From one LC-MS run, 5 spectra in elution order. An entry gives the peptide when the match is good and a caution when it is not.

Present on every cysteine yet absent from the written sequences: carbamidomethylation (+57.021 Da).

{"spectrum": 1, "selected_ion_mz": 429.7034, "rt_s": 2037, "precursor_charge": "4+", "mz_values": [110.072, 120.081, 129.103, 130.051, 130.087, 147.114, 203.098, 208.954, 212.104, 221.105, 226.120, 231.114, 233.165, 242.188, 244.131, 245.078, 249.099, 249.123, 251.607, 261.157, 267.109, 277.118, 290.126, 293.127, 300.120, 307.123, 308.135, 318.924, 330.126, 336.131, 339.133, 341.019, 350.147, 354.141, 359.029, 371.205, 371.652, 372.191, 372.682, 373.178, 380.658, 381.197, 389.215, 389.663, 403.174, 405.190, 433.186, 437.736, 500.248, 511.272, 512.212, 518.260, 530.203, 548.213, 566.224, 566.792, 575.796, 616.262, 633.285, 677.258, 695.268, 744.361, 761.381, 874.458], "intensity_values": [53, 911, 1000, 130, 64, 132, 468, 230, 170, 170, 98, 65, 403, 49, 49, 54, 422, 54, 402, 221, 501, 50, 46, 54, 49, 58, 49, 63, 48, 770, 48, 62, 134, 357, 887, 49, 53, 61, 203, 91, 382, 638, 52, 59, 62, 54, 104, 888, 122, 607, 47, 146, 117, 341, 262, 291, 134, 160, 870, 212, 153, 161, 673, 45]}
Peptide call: EHSPDEFIKDEQNK
Reliability: almost certain, 99%
Mods: none
Interpreted peaks:
H immonium	110.072
F immonium	120.081
y1-H2O	129.103
y1-NH3	130.087
y1	147.114
internal-IK	242.188
y2-NH3	244.131
internal-DE	245.078
b2-H2O	249.099
internal-EF-CO	249.123
y2	261.157
b2	267.109
internal-EF	277.118
internal-SPD	300.120
y5-H2O²⁺	308.135
b3-H2O	336.131
b6-H2O²⁺	339.133
b3	354.141
y3-H2O	371.205
y3-NH3	372.191
y6-NH3²⁺	372.682
y6²⁺	381.197
y3	389.215
b4-H2O	433.186
y7²⁺	437.736
y4-H2O	500.248
y8²⁺	511.272
y4	518.260
b5-H2O	548.213
b5	566.224
y9-H2O²⁺	566.792
y9²⁺	575.796
y5-NH3	616.262
y5	633.285
b6-H2O	677.258
b6	695.268
y6-NH3	744.361
y6	761.381
y7	874.458

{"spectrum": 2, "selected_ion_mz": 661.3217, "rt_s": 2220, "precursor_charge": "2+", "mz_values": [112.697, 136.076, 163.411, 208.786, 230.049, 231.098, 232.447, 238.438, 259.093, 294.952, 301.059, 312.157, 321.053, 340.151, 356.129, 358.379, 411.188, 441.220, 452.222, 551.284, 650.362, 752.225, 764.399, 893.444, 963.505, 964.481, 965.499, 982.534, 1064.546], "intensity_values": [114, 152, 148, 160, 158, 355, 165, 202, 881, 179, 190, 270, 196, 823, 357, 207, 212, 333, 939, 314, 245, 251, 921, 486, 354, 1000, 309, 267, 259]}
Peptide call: EEVAQ(+0.98)NVVSMSK
Reliability: almost certain, 98%
Mods: deamidation on Q5
Interpreted peaks:
a2	231.098
b2	259.093
b3-H2O	340.151
b4-H2O	411.188
y4	452.222
y5	551.284
y6	650.362
y7	764.399
y8	893.444
y9	964.481

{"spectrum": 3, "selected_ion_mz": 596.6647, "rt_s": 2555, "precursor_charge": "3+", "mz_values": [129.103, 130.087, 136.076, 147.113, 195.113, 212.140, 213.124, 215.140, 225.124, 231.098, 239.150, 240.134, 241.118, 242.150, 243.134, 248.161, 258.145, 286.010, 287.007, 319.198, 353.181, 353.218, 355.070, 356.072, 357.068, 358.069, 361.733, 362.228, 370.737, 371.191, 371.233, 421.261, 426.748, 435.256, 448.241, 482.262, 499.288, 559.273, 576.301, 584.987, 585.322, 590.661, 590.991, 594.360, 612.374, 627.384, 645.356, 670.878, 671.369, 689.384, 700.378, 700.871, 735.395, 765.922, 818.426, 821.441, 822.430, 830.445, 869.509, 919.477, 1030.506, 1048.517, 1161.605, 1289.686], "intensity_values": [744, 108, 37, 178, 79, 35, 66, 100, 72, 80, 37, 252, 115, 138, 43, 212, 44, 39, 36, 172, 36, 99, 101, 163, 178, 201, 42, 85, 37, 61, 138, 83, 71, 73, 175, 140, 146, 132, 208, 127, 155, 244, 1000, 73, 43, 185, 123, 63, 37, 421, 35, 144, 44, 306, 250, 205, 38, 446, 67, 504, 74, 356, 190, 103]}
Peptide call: KEIQKLETELQEATK
Reliability: almost certain, 99%
Mods: none
Interpreted peaks:
y1-H2O	129.103
y1-NH3	130.087
y1	147.113
internal-EI-CO	215.140
internal-EI-H2O	225.124
internal-ET	231.098
b2-H2O	240.134
b2-NH3	241.118
internal-IQ	242.150
internal-EI	243.134
y2	248.161
b2	258.145
y3	319.198
internal-EIQ-H2O	353.181
b3-H2O	353.218
b6-H2O²⁺	361.733
b6-NH3²⁺	362.228
b6²⁺	370.737
internal-EIQ	371.191
b3	371.233
b7-NH3²⁺	426.748
b7²⁺	435.256
y4	448.241
b4-NH3	482.262
b4	499.288
y5-NH3	559.273
y5	576.301
precursor-H2O³⁺	590.661
precursor-NH3³⁺	590.991
b5	627.384
y11²⁺	645.356
b11²⁺	670.878
y6-H2O	671.369
y6	689.384
y12-H2O²⁺	700.378
y12-NH3²⁺	700.871
b12²⁺	735.395
y13²⁺	765.922
y7	818.426
b14²⁺	821.441
y14²⁺	830.445
b7	869.509
y8	919.477
y9-H2O	1030.506
y9	1048.517
y10	1161.605
y11	1289.686

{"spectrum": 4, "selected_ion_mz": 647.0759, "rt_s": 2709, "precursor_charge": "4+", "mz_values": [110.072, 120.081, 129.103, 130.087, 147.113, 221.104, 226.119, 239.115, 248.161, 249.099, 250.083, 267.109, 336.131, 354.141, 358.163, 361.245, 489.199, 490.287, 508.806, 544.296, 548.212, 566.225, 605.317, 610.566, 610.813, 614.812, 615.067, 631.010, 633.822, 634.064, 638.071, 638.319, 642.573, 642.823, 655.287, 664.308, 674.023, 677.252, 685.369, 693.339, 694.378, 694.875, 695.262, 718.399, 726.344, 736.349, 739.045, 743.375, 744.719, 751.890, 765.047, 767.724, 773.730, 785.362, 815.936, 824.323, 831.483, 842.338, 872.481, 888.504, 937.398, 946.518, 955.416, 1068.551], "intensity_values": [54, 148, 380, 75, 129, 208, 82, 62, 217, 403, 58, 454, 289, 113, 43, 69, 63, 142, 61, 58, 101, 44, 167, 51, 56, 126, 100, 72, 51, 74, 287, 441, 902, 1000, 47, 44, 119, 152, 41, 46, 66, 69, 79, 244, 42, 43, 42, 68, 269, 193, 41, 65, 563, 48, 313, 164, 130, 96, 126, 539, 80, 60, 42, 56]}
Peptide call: EHSPDEFIKDEQNKGLIDEITK
Reliability: almost certain, 99%
Mods: none
Interpreted peaks:
H immonium	110.072
F immonium	120.081
y1-H2O	129.103
y1-NH3	130.087
y1	147.113
a2	239.115
y2	248.161
b2-H2O	249.099
b2	267.109
b3-H2O	336.131
b3	354.141
internal-IDE	358.163
y3	361.245
internal-PDEF	489.199
y4	490.287
y9²⁺	508.806
y14³⁺	544.296
b5-H2O	548.212
b5	566.225
y5	605.317
y21⁴⁺	614.812
y21⁴⁺ isotope	615.067
y16³⁺	631.010
precursor-H2O⁴⁺	642.573
precursor-NH3⁴⁺	642.823
b11-H2O²⁺	655.287
y17³⁺	674.023
b6-H2O	677.252
y12-H2O²⁺	685.369
y12²⁺	694.378
y12²⁺ isotope	694.875
b6	695.262
y6	718.399
y13-NH3²⁺	743.375
y19³⁺	744.719
y13²⁺	751.890
y20³⁺	773.730
y14²⁺	815.936
b7-H2O	824.323
y7	831.483
b7	842.338
y15²⁺	872.481
y8	888.504
b8-H2O	937.398
b8	955.416

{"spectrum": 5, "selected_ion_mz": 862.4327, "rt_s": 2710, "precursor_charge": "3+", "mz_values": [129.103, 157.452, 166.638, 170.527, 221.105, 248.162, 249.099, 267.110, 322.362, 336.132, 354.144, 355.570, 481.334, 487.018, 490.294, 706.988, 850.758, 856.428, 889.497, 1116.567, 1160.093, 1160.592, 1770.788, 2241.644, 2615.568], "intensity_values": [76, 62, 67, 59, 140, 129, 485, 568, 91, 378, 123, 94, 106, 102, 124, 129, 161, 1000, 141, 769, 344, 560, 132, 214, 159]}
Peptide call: EHSPDEFIKDEQNKGLIDEITK
Reliability: about even, 60%
Interpreted peaks:
y1-H2O	129.103
y2	248.162
b2-H2O	249.099
b2	267.110
b3-H2O	336.132
b3	354.144
y4	490.294
precursor-H2O³⁺	856.428
y19²⁺	1116.567
y20²⁺	1160.093
y20²⁺ isotope	1160.592

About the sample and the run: Sample species: Homo sapiens. Enzyme used for proteolysis: trypsin. Which fragmentation method? HCD.